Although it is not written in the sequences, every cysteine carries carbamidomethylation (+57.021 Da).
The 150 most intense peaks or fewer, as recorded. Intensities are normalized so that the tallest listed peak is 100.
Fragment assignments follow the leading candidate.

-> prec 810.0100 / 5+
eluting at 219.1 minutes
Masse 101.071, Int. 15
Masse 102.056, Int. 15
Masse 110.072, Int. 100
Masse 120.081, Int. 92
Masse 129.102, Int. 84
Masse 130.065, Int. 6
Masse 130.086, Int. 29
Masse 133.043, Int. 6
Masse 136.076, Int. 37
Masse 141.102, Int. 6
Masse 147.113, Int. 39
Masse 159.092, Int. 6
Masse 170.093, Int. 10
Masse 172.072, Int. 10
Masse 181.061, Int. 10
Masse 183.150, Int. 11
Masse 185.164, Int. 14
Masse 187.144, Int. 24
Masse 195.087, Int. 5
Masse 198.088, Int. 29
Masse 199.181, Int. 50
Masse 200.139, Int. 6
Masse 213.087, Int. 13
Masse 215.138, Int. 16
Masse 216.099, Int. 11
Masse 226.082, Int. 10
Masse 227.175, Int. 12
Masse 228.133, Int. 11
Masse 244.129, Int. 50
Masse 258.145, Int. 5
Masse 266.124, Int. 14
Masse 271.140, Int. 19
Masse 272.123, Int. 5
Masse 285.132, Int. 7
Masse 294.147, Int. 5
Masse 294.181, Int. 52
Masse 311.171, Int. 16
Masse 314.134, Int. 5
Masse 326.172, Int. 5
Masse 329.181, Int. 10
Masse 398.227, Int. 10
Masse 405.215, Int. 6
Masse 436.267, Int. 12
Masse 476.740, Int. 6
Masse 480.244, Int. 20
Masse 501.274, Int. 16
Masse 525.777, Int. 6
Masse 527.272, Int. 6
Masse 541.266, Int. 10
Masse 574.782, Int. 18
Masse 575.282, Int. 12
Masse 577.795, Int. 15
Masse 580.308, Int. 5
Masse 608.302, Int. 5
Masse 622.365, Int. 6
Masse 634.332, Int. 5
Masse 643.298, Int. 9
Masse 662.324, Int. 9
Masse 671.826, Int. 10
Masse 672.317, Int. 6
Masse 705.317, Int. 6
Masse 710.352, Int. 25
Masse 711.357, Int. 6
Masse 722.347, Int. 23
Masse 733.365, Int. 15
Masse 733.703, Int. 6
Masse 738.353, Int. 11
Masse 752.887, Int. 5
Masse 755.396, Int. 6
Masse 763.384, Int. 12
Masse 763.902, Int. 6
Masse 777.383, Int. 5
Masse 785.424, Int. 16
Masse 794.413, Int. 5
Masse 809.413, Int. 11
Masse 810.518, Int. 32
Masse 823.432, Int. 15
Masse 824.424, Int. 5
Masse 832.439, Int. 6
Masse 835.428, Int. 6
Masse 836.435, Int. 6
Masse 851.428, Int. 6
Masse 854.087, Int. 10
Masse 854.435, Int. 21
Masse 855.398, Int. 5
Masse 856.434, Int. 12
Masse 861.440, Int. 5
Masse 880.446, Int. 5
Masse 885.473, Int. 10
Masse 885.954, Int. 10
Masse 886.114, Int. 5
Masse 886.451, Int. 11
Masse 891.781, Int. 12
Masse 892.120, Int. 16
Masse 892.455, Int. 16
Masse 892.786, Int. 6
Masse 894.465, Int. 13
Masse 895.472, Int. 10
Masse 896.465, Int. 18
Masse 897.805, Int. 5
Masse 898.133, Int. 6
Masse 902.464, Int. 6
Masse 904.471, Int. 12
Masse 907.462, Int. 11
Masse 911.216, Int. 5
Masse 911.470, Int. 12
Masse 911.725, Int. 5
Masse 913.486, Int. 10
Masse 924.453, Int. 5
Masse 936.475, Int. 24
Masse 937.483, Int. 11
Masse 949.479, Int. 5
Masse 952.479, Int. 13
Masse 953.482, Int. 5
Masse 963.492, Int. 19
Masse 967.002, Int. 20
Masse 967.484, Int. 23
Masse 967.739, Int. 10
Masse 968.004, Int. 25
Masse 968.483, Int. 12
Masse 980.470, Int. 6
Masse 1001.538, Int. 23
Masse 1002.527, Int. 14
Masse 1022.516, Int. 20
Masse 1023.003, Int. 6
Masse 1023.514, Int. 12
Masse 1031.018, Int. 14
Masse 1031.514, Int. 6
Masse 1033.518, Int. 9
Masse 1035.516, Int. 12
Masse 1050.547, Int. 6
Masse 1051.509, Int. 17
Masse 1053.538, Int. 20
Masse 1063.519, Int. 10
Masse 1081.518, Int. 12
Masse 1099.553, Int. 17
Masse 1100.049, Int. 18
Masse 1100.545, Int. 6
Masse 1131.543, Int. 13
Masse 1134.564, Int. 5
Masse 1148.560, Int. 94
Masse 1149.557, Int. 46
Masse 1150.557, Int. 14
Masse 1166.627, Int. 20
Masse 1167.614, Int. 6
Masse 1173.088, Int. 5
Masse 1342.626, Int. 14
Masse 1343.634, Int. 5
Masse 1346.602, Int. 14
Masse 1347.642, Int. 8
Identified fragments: 101.071 = imm Q | 102.056 = imm E | 110.072 = imm H | 120.081 = imm F | 129.102 = y_1-H2O | 130.086 = y_1-NH3 | 136.076 = imm Y | 147.113 = y_1 | 187.144 = TI-CO internal | 195.087 = GH internal | 198.088 = SQ-H2O internal | 199.181 = II-CO internal | 200.139 = NI-CO internal | 213.087 = b_2-CH4SO | 215.138 = TI internal | 216.099 = SQ internal | 227.175 = II internal | 228.133 = NI internal | 266.124 = HQ internal | 285.132 = FH internal | 294.181 = y_2 | 311.171 = SQL-H2O internal | 314.134 = PDT internal | 329.181 = SQL internal | 405.215 = y_3-H2O | 436.267 = KLGH internal | 480.244 = y_4 | 574.782 = y_10^2 | 575.282 = y_10^2+i | 608.302 = y_5 | 671.826 = y_12^2 | 705.317 = y_6-NH3 | 722.347 = y_6 | 733.365 = y_19^3 | 733.703 = y_19^3+i | 835.428 = y_7 | 836.435 = y_7+i | 851.428 = b_14^2 | 854.087 = y_22^3 | 885.473 = y_16^2 | 891.781 = y_23^3 | 892.120 = y_23^3+i | 892.455 = y_23^3+2i | 892.786 = y_23^3+3i | 936.475 = y_8 | 937.483 = y_8+i | 967.002 = y_17^2 | 1022.516 = y_18-NH3^2 | 1031.018 = y_18^2 | 1031.514 = y_18^2+i | 1051.509 = y_9 | 1099.553 = y_19^2 | 1100.049 = y_19^2+i | 1100.545 = y_19^2+2i | 1131.543 = y_10-NH3 | 1148.560 = y_10 | 1149.557 = y_10+i | 1150.557 = y_10+2i | 1173.088 = y_20^2 | 1342.626 = y_12 | 1343.634 = y_12+i
Peptide call: [Acetyl]-M[Oxidation]SQLERNIETIINTFHQYSVKLGHPDTLNQGEFK, fairly confident
Elemental formula: C178H277N49O57S; Error: +3.3 ppm; Share of listed intensity explained: 57%; Protein: Protein S100-A9 (S100A9, P06702); Location: 5-38; Protein's organism: Homo sapiens; Order not fixed by the main ion series: M1-I11, N13-T14, S19-L22, G23-H24, G31-E32

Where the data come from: Species of origin: Homo sapiens. The sample: material: peripheral blood mononuclear cells; treatment: inflammatory stimulation; extract: cytoplasmic protein fraction; method: Q Exactive, shotgun LC-MS/MS. The digest was prepared with trypsin. The fragments were produced by HCD.